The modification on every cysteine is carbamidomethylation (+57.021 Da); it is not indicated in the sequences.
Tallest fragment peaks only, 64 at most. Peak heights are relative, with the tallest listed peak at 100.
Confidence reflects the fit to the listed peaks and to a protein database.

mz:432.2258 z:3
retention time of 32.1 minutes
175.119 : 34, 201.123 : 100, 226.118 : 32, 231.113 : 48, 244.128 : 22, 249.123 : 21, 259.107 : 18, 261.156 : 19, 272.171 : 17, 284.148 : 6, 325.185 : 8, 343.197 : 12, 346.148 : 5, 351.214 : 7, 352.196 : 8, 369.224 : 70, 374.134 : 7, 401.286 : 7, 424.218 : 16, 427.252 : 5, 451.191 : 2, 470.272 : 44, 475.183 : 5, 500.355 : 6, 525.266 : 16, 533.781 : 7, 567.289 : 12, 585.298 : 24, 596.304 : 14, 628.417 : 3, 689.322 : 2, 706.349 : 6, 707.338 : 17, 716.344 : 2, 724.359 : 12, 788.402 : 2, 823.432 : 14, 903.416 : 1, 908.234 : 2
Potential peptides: {"DLDKVQATYNK": "99%"}
PTMs: none
Chemical formula: C56H91N15O20
Monoisotopic mass: 1293.6565 Da
Precursor mass error: -0.7 ppm
Intensity explained: 39%
Bond coverage: 7 of 10
Precursor neutral mass: 1293.656 Da
Residues whose order the peaks leave open: D1-L2, D3-K4, N10-K11
Assignments:
201.123,a2
244.128,y2-NH3
261.156,y2
343.197,int(DKV)
424.218,y3
525.266,y4
533.781,y9(2+)
596.304,y5
706.349,y6-H2O
707.338,y6-NH3
724.359,y6
823.432,y7

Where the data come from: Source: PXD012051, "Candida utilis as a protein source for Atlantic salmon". The sample derives from Salmo salar. Sample conditions: material: blood plasma. The peptides come from proteins digested with trypsin. Mass spectrometer used: Q Exactive.